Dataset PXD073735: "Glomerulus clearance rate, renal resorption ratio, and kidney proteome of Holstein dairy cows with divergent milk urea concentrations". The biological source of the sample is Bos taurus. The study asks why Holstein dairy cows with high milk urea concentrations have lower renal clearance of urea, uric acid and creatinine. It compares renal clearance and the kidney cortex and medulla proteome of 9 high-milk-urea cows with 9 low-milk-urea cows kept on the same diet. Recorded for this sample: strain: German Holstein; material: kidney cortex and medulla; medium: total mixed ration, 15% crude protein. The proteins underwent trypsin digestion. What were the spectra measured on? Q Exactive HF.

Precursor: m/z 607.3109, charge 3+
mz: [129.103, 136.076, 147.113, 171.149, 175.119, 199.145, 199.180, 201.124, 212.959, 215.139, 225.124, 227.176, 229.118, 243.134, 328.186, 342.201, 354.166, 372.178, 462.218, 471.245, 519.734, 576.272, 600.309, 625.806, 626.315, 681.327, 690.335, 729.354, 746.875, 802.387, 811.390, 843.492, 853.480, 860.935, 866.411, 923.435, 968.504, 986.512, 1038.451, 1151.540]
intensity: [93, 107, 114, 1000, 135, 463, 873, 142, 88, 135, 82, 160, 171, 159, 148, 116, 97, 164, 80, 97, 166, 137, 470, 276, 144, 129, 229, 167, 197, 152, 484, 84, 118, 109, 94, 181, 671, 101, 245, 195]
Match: VVELEVLDGHEPEAQR
Assignment confidence: 99%
Formula: C78H126N22O28 | Precursor mass error: -0.2 ppm | Matched intensity: 71% | Bond coverage: 12 of 15 | Protein: Acyl-CoA thioesterase 4 (DNAL1, F1MS49) | Organism: Bos taurus | Neutral mass: 1818.911 Da | Termini: one end was not made by the enzyme | Order taken from the database: P12-Q15
Fragment annotation:
* 175.12 = y1
* 600.31 = y5
* 729.35 = y6
* 866.41 = y7
* 923.44 = y8
* 462.22 = y8(2+)
* 1038.45 = y9
* 519.73 = y9(2+)
* 1151.54 = y10
* 576.27 = y10(2+)
* 625.81 = y11(2+)
* 690.34 = y12(2+)
* 746.88 = y13(2+)
* 811.39 = y14(2+)
* 860.94 = y15(2+)
* 199.15 = b2
* 328.19 = b3
* 681.33 = y12-H2O(2+)
* 802.39 = y14-H2O(2+)
* 171.15 = a2
* 201.12 = internal-VE-CO
* 215.14 = internal-EL-CO
* 225.12 = internal-EL-H2O
* 229.12 = internal-VE
* 243.13 = internal-EL
* 342.20 = internal-VEL
* 354.17 = internal-ELE-H2O
* 372.18 = internal-ELE
* 471.25 = internal-VELE